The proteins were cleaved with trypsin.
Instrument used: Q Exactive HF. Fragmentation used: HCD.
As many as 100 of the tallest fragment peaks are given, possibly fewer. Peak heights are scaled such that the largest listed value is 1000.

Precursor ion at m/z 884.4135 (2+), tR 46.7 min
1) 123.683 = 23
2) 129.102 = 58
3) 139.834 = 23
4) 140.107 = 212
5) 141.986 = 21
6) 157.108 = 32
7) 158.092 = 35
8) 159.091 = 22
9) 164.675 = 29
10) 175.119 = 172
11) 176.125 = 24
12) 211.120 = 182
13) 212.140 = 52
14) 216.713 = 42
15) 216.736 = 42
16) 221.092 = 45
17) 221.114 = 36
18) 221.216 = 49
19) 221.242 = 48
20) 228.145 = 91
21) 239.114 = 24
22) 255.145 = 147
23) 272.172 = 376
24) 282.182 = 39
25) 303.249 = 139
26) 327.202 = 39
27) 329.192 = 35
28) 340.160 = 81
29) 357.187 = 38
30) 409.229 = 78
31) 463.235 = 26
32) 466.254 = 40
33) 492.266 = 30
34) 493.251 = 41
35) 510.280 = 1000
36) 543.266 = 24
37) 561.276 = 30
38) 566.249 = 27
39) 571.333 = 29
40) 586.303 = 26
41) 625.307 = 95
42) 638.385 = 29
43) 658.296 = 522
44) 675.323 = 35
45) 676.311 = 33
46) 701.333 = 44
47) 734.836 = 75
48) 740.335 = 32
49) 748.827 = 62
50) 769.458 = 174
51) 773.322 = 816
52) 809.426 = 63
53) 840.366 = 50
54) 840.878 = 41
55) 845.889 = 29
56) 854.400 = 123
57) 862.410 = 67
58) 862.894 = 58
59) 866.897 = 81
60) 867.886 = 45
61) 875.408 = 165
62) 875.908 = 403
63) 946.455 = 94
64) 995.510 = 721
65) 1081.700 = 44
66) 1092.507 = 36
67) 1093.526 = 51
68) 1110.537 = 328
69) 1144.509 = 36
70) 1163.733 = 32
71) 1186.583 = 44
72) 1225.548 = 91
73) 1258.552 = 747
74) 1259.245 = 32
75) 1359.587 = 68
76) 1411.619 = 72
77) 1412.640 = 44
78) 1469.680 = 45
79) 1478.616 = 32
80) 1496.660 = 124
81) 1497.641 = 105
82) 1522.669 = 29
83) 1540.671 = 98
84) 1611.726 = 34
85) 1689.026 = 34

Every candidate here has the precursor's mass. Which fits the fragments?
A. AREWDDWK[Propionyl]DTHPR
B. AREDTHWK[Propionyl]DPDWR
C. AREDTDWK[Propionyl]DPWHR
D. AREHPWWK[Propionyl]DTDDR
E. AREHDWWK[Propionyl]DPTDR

Option A. Compare the matched b and y ions: 20 for A, 5 for B, 5 for C, 5 for D and 5 for E.

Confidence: highly likely
Fragment annotation:
- 175.12: y1 +R
- 272.17: y2 +P
- 409.23: y3 +H
- 510.28: y4 +T
- 625.31: y5 +D
- 809.43: y6 +K[Propionyl]
- 995.51: y7 +W
- 1110.54: y8 +D
- 1225.55: y9 +D
- 1411.62: y10 +W
- 1540.67: y11 +E
- 228.15: b2 +AR
- 357.19: b3 +E
- 543.27: b4 +W
- 658.30: b5 +D
- 773.32: b6 +D
- 1258.55: b9 +WK[Propionyl]D
- 1359.59: b10 +T
- 1496.66: b11 +H
- 748.83: b11^2
- 157.11: y1-18
- 158.09: y1-17
- 255.15: y2-17
- 492.27: y4-18
- 493.25: y4-17
- 1092.51: y8-18
- 1093.53: y8-17
- 1522.67: y11-18
- 840.37: y12-17^2
- 211.12: b2-17
- 340.16: b3-17
- 329.19: a3
- 875.41: prec-18^2
- 875.91: prec-17^2
- 239.11: internal-TH
- 159.09: imm W
- 176.13: y1 13C